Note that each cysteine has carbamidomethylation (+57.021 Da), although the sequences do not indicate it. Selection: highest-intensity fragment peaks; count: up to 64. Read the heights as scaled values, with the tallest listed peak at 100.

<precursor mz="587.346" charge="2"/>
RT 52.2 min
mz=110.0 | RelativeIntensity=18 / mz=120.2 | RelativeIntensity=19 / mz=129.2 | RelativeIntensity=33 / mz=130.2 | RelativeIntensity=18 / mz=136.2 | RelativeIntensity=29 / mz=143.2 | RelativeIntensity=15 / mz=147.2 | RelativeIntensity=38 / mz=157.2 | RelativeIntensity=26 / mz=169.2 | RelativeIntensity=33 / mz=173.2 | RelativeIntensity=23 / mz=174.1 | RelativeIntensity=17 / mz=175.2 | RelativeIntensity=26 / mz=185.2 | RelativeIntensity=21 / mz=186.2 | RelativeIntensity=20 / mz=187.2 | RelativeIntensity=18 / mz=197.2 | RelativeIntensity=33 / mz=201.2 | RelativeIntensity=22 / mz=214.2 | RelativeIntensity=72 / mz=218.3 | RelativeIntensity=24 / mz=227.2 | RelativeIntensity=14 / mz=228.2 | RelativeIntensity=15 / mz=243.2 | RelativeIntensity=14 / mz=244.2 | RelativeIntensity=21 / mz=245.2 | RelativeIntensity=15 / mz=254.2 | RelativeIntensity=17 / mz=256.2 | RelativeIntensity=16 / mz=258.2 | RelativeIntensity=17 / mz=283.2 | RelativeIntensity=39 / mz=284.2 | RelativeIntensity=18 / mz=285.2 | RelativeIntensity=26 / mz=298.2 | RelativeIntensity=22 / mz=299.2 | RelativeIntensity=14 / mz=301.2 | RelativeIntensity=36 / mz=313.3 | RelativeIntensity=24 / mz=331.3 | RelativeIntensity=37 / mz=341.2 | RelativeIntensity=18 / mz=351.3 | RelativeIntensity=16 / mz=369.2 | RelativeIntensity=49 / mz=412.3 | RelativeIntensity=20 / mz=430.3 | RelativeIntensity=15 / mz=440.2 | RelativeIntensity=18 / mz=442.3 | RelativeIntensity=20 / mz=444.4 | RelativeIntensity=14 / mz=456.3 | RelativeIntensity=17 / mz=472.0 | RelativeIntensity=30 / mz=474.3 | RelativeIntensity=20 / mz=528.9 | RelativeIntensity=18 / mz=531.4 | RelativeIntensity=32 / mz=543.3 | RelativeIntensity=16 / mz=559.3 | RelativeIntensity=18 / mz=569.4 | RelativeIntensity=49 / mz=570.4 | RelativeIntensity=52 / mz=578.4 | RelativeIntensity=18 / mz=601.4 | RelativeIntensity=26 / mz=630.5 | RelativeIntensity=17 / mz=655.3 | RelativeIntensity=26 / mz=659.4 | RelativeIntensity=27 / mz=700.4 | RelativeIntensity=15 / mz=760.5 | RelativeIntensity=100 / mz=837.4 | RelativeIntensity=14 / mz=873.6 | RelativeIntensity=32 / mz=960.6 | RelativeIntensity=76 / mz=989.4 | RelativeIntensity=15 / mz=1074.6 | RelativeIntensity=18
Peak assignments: y_1+ 147.2, y_2+ 218.3, y_3+ 331.3, y_4+ 444.4, y_5+ 531.4, y_6+ 659.4, y_7+ 760.5, y_8+ 873.6, y_9+ 960.6, y_10+ 1074.6, b_2+ 214.2, b_3+ 301.2, y_1-H2O+ 129.2, y_2-NH3+ 201.2, y_3-H2O+ 313.3, b_2-NH3+ 197.2, b_3-H2O+ 283.2, p-H2O++ 578.4
Ranked matches: {"VNSLTQSILAK": 0.99}
Formula: C51H92N14O17 | Explained intensity: 41% | Bond coverage: 10 of 10 | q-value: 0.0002 | Precursor neutral mass: 1172.677 Da

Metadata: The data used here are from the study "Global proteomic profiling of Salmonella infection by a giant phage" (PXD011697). Protease used: trypsin. Recorded on Orbitrap Fusion Lumos. Fragment tolerance: 0.5 m/z.